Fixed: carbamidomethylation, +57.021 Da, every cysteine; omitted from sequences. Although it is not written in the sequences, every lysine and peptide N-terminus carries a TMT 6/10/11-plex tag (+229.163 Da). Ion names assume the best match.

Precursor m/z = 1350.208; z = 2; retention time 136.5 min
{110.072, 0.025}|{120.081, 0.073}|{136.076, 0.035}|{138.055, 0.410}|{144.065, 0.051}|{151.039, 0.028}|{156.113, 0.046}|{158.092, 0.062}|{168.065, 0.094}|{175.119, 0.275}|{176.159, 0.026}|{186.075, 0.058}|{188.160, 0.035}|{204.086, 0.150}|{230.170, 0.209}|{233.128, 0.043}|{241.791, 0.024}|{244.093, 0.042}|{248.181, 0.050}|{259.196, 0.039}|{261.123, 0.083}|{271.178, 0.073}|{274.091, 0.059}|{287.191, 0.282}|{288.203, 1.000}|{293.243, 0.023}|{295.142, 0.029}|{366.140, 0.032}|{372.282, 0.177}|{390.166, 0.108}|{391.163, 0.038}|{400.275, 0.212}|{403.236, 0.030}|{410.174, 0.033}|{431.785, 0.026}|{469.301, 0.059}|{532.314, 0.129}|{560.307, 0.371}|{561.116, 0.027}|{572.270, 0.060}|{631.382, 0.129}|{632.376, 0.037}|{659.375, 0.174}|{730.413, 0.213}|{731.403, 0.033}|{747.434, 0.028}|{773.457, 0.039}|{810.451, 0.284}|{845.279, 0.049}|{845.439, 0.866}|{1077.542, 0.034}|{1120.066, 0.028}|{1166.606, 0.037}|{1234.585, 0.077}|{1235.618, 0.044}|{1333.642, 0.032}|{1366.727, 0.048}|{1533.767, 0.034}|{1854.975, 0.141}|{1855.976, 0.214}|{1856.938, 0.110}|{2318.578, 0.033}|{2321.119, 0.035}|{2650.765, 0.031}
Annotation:
175.119,y1
288.203,y2
403.236,y3
810.451,y6
1166.606,y9
1366.727,y11
1854.975,y15
287.191,b1
400.275,b2
560.307,b3
659.375,b4
730.413,b5
845.439,b6
1234.585,b9
1533.767,b12
158.092,y1-NH3
271.178,y2-NH3
259.196,a1
372.282,a2
532.314,a3
631.382,a4
233.128,int PY-CO
244.093,int QD
261.123,int PY
295.142,int FF
390.166,int PYE
391.163,int QDF
410.174,int DFF
120.081,immonium F
136.076,immonium Y
230.170,intact tag
1855.976,y15 isotope
Potential peptides:
1. GICVADPYEVTVLQDFFIDLR (99%)
Matched intensity: 75%
Bonds covered: 13 of 20
Source protein: Complement C3 (C3, A0A8C0NYP3)
Species: Canis lupus
Residues the ladder does not order: P7-E9, T11-V12, L13-D15, F16-I18

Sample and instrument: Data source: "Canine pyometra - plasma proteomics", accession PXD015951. Sample from Canis lupus familiaris. Plasma proteome profiles of dogs with pyometra, a uterine inflammatory disease from secondary bacterial infection, were compared with clinically healthy dogs. Six healthy and six affected bitches were analysed with TMT sixplex labelling, with a pooled internal standard in each set. Sample details: material: blood plasma. Digested with trypsin. Data were collected on Q Exactive Plus.